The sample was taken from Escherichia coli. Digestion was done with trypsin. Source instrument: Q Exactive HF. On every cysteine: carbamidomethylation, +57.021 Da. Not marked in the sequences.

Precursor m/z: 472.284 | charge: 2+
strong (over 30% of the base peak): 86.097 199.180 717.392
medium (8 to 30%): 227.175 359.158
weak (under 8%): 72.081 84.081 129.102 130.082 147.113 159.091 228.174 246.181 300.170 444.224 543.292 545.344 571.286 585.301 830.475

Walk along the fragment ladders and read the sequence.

The neutral mass of the precursor (m/z 472.284, 2+) is 942.553 Da.

With water plus a proton (19.018) as the starting point, the y ladder from the C-terminus reads:
y1 147.113: +128.095 = K
y2 246.181: +99.068 = V
y4 545.344: +299.163 = maybe L/I + W; order not shown
y6 717.392: +172.048 = maybe D + G; order not shown
y7 830.475: +113.083 = L/I
MH+ - last y ion: 113.09 = L/I

b ladder (N-terminus first), start = proton (1.007):
b2 227.175: +226.168 = a mass that would fit L/I + L/I
b? 585.301: +358.126 = residues not identified by this step
Remaining mass between the last b ion and MH+ - H2O: 340.25 = residues not identified by this step

Joining the ladders at b 585.301 and y 545.344: 186.08 = W
Joining the ladders at b 585.301 and y 246.181: 113.09 = L/I

From these steps alone: LL{172.048}WLVK. Read L as L or I.

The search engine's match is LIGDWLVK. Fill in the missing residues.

172.048 = GD (calculated 172.048)
Whole peptide: calculated 942.554 Da, measured 942.553.

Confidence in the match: 99%
What each peak is:
Imm-V: 72.081
Imm-K-NH3: 84.081
Imm-L/I: 86.097
y1-H2O: 129.102
y1: 147.113
Imm-W: 159.091
a2: 199.180
b2: 227.175
y2: 246.181
internal WL: 300.170
y4: 545.344
b5: 585.301
y6: 717.392
y7: 830.475